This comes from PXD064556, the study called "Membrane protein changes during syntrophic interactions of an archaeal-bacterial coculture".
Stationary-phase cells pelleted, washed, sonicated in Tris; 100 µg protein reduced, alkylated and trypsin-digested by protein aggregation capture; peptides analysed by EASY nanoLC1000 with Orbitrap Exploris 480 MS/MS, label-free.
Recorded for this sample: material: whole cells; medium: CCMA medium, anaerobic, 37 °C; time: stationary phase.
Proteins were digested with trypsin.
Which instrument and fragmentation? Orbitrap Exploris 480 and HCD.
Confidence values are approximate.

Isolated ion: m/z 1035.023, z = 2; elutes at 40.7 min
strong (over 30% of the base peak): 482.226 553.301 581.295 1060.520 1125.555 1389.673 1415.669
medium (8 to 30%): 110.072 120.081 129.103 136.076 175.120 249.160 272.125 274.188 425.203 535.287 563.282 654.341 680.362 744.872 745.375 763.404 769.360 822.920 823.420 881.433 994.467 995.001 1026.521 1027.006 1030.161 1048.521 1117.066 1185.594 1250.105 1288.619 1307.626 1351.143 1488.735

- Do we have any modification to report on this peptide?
  Yes: cyclisation to pyroglutamate on the N-terminus.

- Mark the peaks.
  1125.56: y9+, 482.23: b5+, 581.30: b6+, 1389.67: y11+, 553.30: a6+, 272.13: VDG internal, 1488.74: y12+, 1288.62: y10+, 654.34: y5+, 563.28: y9++, 136.08: imm(Y), 823.42: y14++ iso1, 175.12: y1+, 745.38: y12++ iso1, 822.92: y14++, 744.87: y12++, 763.40: b8-H2O+, 680.36: b7+, 120.08: imm(F), 769.36: y6+, 425.20: b4+

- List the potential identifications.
  [Gln->pyro-Glu]-QVVDGVVTYPMKDAFNFR [near certain]

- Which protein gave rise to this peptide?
  Aminotransferase, DegT/DnrJ/EryC1/StrS family (DVU_3005, Q726V1, Nitratidesulfovibrio vulgaris), residues 209 to 226.

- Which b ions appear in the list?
  b4, b5, b6 and b7.

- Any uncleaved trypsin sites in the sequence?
  Cleavage did not occur after K12; the total is 1.

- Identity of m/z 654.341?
  At m/z 654.341: y5+, corresponding to the last 5 residues (AFNFR), charge 1+.